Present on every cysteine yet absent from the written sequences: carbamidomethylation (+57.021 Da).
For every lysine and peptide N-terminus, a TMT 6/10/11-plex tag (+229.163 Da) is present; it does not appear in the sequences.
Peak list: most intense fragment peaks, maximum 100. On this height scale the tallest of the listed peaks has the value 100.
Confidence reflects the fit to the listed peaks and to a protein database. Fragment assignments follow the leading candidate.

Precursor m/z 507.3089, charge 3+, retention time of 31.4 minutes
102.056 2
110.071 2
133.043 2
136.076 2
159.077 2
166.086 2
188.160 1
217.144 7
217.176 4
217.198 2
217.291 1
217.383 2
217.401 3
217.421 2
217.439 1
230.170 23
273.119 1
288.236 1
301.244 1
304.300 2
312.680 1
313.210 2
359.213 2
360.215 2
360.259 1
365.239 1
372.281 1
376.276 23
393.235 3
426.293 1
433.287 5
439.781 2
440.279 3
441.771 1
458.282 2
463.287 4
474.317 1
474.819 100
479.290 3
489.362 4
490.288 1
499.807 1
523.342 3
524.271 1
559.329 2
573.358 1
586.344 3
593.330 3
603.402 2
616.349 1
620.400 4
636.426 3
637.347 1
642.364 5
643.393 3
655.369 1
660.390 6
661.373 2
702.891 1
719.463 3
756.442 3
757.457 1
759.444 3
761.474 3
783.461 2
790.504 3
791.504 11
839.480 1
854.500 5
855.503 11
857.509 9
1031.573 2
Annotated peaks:
| m/z | ion |
|---|---|
| 376.276 | y(1) |
| 489.362 | y(2) |
| 603.402 | y(3) |
| 761.474 | y(5) |
| 458.282 | b(2) |
| 559.329 | b(3) |
| 759.444 | b(5) |
| 1031.573 | b(8) |
| 643.393 | y(4)-NH3 |
| 440.279 | b(2)-H2O |
| 642.364 | b(4)-H2O |
| 301.244 | a(1) |
| 102.056 | imm E |
| 230.170 | intact tag |
Top hit: VETTVTGNIK - 0.99
PTMs: only the fixed ones
Molecular formula: C61[13C]8H120N14[15N]2O21
Calculated monoisotopic mass: 1518.9023 Da
Precursor mass error: +1.7 ppm
Explained intensity: 23%
Bond coverage: 6 of 9
From protein: G protein-regulated inducer of neurite outgrowth 1 (Gprin1, A0A8I6AJM0)
Organism: Rattus norvegicus
Measured neutral mass: 1518.905 Da
Residues the ladder does not order: V1-E2, T4-V5, T6-G7

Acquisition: The sample comes from Rattus norvegicus. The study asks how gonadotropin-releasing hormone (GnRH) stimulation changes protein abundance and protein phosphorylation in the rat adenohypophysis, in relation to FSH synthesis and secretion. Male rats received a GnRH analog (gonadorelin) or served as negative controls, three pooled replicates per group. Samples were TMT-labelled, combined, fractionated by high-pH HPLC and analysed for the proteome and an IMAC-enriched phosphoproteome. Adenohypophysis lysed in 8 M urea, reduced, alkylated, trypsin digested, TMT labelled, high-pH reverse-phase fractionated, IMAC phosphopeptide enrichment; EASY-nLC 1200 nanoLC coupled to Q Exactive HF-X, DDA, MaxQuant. The sample: material: adenohypophysis; multiplexed conditions: negative control and GnRH (gonadorelin) treated. Protease: trypsin. Fragmentation type: HCD.